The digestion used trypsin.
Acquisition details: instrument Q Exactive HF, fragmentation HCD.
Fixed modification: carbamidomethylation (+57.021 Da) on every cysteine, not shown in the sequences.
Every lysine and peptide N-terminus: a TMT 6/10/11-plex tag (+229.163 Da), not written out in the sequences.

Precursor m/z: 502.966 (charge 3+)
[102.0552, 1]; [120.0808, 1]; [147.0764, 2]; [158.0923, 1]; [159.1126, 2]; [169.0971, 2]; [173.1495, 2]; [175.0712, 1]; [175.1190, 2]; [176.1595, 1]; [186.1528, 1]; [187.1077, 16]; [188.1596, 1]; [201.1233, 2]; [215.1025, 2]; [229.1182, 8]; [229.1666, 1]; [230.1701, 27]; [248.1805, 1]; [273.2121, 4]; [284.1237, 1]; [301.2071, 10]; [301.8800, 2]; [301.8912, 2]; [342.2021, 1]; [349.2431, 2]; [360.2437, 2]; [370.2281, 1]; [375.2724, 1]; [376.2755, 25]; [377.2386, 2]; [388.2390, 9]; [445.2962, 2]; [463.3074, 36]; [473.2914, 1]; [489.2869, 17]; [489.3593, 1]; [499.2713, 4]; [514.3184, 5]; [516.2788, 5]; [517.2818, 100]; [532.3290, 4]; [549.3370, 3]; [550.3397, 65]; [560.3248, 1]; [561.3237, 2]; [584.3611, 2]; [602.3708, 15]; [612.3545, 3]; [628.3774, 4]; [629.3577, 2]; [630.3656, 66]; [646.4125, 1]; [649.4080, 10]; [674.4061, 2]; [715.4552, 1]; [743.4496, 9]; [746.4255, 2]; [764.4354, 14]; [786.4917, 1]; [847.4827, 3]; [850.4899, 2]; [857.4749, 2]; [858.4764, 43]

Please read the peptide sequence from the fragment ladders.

The uncharged mass of the precursor at m/z 502.966 (3+) is 1505.876 Da.

y series | from C-terminus | start H2O + H+ (19.018):
y1 376.2755: +357.2577 = K(+229.16)
y2 463.3074: +87.0319 = S
y3 550.3397: +87.0323 = S
y4 649.4080: +99.0683 = V
y5 764.4354: +115.0274 = D
Step from the last y ion to MH+: 742.45 = an open gap

The b-ion series, read from the N-terminus, with a start of 1.007 (one proton):
b1 301.2071: +300.1998 = A with the terminal +229.16
b2 388.2390: +87.0319 = S
b3 517.2818: +129.0428 = E
b4 630.3656: +113.0838 = L/I
b5 743.4496: +113.0840 = L/I
b6 858.4764: +115.0268 = D

Peptide matched to the spectrum: ASEIIDVSSK, computed mass 1505.871 Da. The masses do not tell L from I, so that choice is not read from the ladders.

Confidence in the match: 99%
Fragment annotation:
* 102.0552 = immonium E
* 147.0764 = internal-SS-CO
* 159.1126 = internal-VS-CO
* 169.0971 = internal-VS-H2O
* 175.0712 = internal-SS
* 187.1077 = internal-VS
* 201.1233 = internal-ID-CO
* 215.1025 = internal-DV
* 229.1182 = internal-ID
* 230.1701 = intact tag
* 273.2121 = a1
* 301.2071 = b1
* 342.2021 = internal-IID
* 360.2437 = a2
* 370.2281 = b2-H2O
* 376.2755 = y1
* 388.2390 = b2
* 445.2962 = y2-H2O
* 463.3074 = y2
* 489.2869 = a3
* 499.2713 = b3-H2O
* 517.2818 = b3
* 532.3290 = y3-H2O
* 550.3397 = y3
* 560.3248 = y8^2
* 602.3708 = a4
* 612.3545 = b4-H2O
* 630.3656 = b4
* 649.4080 = y4
* 715.4552 = a5
* 743.4496 = b5
* 746.4255 = y5-H2O
* 764.4354 = y5
* 858.4764 = b6